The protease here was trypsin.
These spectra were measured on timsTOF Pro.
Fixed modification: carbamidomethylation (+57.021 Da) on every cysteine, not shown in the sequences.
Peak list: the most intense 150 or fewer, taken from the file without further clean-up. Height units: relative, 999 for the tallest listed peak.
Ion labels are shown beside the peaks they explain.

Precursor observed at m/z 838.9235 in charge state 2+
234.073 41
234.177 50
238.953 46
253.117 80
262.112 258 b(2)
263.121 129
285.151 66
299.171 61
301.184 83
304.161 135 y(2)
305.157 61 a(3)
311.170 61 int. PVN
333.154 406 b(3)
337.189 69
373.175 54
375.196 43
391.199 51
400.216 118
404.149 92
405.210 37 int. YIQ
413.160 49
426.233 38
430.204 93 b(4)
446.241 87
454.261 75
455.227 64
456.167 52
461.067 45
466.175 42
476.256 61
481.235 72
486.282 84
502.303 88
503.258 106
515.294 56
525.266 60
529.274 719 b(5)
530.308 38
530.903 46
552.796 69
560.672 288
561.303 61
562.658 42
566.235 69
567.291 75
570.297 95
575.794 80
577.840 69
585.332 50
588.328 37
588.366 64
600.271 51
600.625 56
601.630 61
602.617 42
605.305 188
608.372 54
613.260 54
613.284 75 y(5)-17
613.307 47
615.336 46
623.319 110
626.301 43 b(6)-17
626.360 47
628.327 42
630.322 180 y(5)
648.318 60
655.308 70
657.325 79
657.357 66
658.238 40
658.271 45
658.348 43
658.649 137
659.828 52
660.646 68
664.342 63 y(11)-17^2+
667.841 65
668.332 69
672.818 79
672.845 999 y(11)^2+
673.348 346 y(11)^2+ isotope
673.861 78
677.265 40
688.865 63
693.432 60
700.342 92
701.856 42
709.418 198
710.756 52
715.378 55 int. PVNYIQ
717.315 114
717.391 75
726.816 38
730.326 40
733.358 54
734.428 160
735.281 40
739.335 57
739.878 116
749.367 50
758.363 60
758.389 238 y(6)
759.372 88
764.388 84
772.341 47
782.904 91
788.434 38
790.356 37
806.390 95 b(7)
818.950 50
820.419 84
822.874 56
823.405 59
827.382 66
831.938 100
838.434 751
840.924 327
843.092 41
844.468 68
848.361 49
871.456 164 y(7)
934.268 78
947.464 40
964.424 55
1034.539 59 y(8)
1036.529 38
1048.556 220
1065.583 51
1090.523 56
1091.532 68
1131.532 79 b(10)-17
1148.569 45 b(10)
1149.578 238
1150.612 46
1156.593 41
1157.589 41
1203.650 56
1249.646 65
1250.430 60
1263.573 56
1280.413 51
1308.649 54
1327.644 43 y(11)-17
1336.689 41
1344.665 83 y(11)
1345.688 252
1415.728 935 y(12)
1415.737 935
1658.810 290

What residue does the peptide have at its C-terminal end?
R = arginine.

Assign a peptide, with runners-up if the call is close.
NFAPVNYIQTPQER (almost certain, 99%)

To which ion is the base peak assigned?
Assignment for m/z 672.845: y(11)^2+, i.e. the last 11 residues (PVNYIQTPQER), charge 2+.

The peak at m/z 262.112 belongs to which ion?
The identity of the m/z 262.112 peak is b(2): the first 2 residues (NF), charge 1+.